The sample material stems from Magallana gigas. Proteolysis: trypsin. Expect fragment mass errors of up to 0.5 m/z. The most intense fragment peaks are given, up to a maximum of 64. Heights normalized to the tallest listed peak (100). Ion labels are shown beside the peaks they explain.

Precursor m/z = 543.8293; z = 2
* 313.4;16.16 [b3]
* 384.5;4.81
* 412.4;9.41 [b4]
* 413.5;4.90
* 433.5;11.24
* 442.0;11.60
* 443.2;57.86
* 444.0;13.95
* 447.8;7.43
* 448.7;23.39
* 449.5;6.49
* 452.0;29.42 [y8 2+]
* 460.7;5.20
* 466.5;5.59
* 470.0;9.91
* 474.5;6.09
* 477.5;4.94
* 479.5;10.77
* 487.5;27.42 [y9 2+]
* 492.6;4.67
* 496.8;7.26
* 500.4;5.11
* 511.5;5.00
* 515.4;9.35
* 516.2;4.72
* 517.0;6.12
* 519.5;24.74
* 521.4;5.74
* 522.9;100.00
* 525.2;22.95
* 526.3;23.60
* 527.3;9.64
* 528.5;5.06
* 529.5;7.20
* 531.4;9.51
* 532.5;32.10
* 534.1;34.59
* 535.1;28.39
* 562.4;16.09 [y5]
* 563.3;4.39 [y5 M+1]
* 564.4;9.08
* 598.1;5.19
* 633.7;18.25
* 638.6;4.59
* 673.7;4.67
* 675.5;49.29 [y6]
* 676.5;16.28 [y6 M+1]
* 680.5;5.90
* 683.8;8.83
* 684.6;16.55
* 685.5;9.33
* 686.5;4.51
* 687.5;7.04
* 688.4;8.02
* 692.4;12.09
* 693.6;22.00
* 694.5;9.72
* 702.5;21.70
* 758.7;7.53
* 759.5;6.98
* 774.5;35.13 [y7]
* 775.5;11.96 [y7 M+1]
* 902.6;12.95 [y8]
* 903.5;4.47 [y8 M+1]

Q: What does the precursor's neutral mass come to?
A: The calculation (m/z − 1.00728) × 2 returns 1085.644 Da.

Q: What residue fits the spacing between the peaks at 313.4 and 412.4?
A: The spacing comes out at 99.0. That corresponds to valine (V), residue mass 99.1.

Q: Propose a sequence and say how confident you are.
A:
  LAQVIESAKK: 99%

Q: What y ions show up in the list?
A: y5, y6, y7, y8 and y9.

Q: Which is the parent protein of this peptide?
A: Polypeptide N-acetylgalactosaminyltransferase 5 (CGI_10020020, K1QCI8), residues 613 to 622; number of other genes with the same peptide: 3.